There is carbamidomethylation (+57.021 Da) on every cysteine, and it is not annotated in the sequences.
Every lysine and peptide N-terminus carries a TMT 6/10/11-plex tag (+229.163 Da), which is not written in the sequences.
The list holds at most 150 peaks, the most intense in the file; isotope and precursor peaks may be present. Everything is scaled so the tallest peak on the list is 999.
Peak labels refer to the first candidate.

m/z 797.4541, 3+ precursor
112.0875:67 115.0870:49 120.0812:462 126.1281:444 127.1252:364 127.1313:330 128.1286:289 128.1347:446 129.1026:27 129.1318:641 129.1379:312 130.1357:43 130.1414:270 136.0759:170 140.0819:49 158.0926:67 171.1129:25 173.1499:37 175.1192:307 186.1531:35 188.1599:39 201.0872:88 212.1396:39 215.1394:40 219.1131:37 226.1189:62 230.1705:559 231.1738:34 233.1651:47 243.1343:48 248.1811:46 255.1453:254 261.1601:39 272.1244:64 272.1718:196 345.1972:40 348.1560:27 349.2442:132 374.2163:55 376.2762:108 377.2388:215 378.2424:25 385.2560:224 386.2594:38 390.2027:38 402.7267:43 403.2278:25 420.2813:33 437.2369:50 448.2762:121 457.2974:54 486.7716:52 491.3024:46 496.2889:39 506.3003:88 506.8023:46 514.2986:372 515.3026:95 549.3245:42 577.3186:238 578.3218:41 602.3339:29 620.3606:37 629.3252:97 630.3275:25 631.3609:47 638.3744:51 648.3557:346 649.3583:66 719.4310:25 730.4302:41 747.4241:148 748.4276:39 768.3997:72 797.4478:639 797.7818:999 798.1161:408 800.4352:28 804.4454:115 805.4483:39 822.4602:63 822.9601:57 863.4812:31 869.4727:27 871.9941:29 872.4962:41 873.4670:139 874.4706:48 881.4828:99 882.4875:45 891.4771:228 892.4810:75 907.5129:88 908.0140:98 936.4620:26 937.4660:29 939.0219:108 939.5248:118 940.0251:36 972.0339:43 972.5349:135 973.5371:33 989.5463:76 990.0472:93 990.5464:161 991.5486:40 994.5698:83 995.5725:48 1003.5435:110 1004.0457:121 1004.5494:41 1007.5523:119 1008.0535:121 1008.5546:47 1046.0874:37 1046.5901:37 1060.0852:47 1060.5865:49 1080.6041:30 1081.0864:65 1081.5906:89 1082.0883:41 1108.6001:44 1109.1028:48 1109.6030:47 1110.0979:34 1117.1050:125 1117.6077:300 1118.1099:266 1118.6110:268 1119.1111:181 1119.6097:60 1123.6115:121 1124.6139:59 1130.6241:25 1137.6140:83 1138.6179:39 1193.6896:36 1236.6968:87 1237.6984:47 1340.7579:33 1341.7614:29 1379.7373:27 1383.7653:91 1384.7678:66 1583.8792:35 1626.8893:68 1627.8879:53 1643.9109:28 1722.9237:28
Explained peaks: 175.1192 is y1 +R; 272.1718 is y2 +P; 385.2560 is y3 +L; 514.2986 is y4 +E; 629.3252 is y5 +D; 506.3003 is y8(2+) +IIR; 1643.9109 is y14; 822.4602 is y14(2+); 871.9941 is y15(2+) +V; 907.5129 is y16(2+) +A; 972.0339 is y17(2+) +E; 1007.5523 is y18(2+) +A; 377.2388 is b1 +F; 448.2762 is b2 +A; 577.3186 is b3 +E; 648.3557 is b4 +A; 747.4241 is b5 +V; 804.4454 is b6 +G; 891.4771 is b7 +S; 990.5464 is b8 +V; 1137.6140 is b9 +F; 1379.7373 is b11 +LE; 939.0219 is b15(2+); 1003.5435 is b16(2+) +E; 1060.0852 is b17(2+) +L; 158.0926 is y1-17; 255.1453 is y2-17; 496.2889 is y4-18; 768.3997 is y6-17; 881.4828 is y7-17; 994.5698 is y8-17; 1123.6115 is y9-17; 1236.6968 is y10-17; 1383.7653 is y11-17; 1626.8893 is y14-17; 863.4812 is y15-17(2+); 873.4670 is b7-18; 972.5349 is b8-18; 872.4962 is b14-18(2+); 349.2442 is a1; 420.2813 is a2; 549.3245 is a3; 620.3606 is a4; 719.4310 is a5; 797.4478 is precursor(3+); 171.1129 is internal AV; 201.0872 is internal AE; 215.1394 is internal LE-28; 233.1651 is internal FL-28; 243.1343 is internal LE; 261.1601 is internal FL; 272.1244 is internal AEA; 390.2027 is internal FLE; 112.0875 is immonium R-17; 120.0812 is immonium F; 230.1705 is tag ion; 126.1281 is reporter; 127.1252 is reporter; 127.1313 is reporter; 128.1286 is reporter; 128.1347 is reporter; 129.1318 is reporter; 129.1379 is reporter; 130.1357 is reporter; 130.1414 is reporter; 231.1738 is tag ion+i; 378.2424 is b1+i; 386.2594 is y3+i; 506.8023 is y8(2+)+i; 515.3026 is y4+i; 578.3218 is b3+i; 630.3275 is y5+i; 649.3583 is b4+i; 748.4276 is b5+i; 797.7818 is precursor(3+)+i; 798.1161 is precursor(3+)+2i; 805.4483 is b6+i; 822.9601 is y14(2+)+i; 874.4706 is b7-18+i; 882.4875 is y7-17+i; 892.4810 is b7+i; 908.0140 is y16(2+)+i; 939.5248 is b15(2+)+i; 940.0251 is b15(2+)+2i; 973.5371 is b8-18+i; 991.5486 is b8+i; 995.5725 is y8-17+i; 1004.0457 is b16(2+)+i; 1004.5494 is b16(2+)+2i; 1008.0535 is y18(2+)+i; 1008.5546 is y18(2+)+2i; 1060.5865 is b17(2+)+i; 1124.6139 is y9-17+i; 1138.6179 is b9+i; 1237.6984 is y10-17+i; 1384.7678 is y11-17+i; 1627.8879 is y14-17+i
Ranking:
* FAEAVGSVFLEIIRDELPR [0.99]
Molecular formula: C107[13C]4H177N26[15N]O31
Mass error: +8.2 ppm
Cleavages seen: 15 of 18
Protein: Phosphate acyltransferase (plsX, Q31N85)
Residues: 238-256
Species: Synechococcus elongatus
Order taken from the database: L10-E11, I12-R14

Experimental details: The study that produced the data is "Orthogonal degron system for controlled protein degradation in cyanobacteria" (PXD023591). Taxonomy: Synechococcus elongatus PCC 7942 = FACHB-805. Recorded for this sample: strain: PCC 7942; method: TMT labelling, nanoLC-MS/MS Q Exactive HF-X, HCD DDA; mixed conditions: uninduced, 2 h induced, 4 h induced degron system (3 replicates each). Proteins were digested with trypsin.